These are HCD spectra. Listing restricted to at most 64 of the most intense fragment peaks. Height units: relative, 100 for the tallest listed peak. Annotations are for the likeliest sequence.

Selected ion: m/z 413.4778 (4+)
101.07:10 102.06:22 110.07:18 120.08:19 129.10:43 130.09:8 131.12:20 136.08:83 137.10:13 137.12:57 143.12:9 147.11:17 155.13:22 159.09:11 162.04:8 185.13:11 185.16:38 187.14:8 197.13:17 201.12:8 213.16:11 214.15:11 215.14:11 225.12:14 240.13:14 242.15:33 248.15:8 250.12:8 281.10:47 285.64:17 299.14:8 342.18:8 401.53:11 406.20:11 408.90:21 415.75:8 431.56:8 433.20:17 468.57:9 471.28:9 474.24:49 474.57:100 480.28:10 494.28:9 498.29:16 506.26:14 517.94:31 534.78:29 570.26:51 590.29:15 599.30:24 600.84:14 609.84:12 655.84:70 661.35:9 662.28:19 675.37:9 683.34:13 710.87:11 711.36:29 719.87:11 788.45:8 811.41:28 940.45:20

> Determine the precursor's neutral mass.
Evaluating 4 × (m/z − 1.00728) gives 1649.882 Da.

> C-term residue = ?
It is glutamate (E).

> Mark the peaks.
- 433.20: y3
- 570.26: y4
- 285.64: y4++
- 683.34: y5
- 342.18: y5++
- 811.41: y7
- 406.20: y7++
- 940.45: y8
- 534.78: y9++
- 599.30: y10++
- 655.84: y11++
- 719.87: y12++
- 517.94: y13+++
- 213.16: b2
- 609.84: b11++
- 590.29: y10-H2O++
- 710.87: y12-H2O++
- 711.36: y12-NH3++
- 600.84: b11-H2O++
- 185.16: a2
- 242.15: int(GAI)
- 101.07: Imm-Q
- 102.06: Imm-E
- 110.07: Imm-H

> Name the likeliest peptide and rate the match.
VLQIEKEGAIHREE 99%